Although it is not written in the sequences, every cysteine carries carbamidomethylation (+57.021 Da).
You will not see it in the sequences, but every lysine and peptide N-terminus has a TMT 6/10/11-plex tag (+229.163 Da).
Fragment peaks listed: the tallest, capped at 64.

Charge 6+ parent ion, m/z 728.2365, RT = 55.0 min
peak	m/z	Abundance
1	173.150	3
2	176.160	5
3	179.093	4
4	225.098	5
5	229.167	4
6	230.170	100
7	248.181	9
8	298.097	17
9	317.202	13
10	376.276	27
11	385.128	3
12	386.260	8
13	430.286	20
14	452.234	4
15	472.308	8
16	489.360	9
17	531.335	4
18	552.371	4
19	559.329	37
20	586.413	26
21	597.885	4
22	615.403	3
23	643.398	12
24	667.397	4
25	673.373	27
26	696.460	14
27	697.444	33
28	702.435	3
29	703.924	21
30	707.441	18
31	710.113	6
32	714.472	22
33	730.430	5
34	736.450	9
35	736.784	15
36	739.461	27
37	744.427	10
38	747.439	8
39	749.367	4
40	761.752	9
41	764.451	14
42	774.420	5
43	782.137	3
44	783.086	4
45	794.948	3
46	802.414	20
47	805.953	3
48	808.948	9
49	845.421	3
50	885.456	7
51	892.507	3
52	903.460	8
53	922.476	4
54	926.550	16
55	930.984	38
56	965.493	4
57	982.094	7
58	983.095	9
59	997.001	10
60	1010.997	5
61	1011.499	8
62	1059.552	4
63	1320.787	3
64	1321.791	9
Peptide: SLENETLNKEEDCHSPTSKPPKPDQPLK (high, 99%)
Formula: C176[13C]20H320N43[15N]5O60S
Monoisotopic mass: 4363.3708 Da
Precursor error: +1.0 ppm
Share of listed intensity explained: 79%
Backbone bonds with an ion: 18 of 27
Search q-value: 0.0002
Species: Mus musculus
Order not fixed by the main ion series: L7-K9, E11-D12, P16-K19, P20-K22, P23-D24
Fragment assignments:
230.170: intact tag
930.984: b12++
559.329: b3
697.444: y4-NH3
673.373: b4
739.461: y9++
376.276: y1
586.413: y3
714.472: y4
430.286: b2
802.414: b5
707.441: y13+++
298.097: CH internal
926.550: y6
736.784: y14+++ M+1
696.460: y4-H2O
764.451: PPKPD internal
317.202: b1
643.398: PTSK internal
744.427: b9++
736.450: y14+++
808.948: b10++
489.360: y2
1011.499: b13++ M+1
903.460: b6
472.308: NK internal
885.456: b6-H2O
1010.997: b13++
225.098: HS internal
774.420: a5
922.476: b12-NH3++
531.335: a3
667.397: PKPD internal
552.371: KPP internal
385.128: CHS internal
892.507: PPKPDQ internal
782.137: y15+++

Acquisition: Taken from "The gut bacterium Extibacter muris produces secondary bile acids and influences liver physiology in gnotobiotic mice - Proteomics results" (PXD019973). The sample was obtained from Mus musculus. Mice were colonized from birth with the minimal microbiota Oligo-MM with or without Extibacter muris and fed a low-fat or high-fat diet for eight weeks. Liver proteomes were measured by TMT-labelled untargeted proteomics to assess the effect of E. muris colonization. Conditions of this sample: material: liver. Peptides were generated by digestion with trypsin. MS used: Q Exactive HF.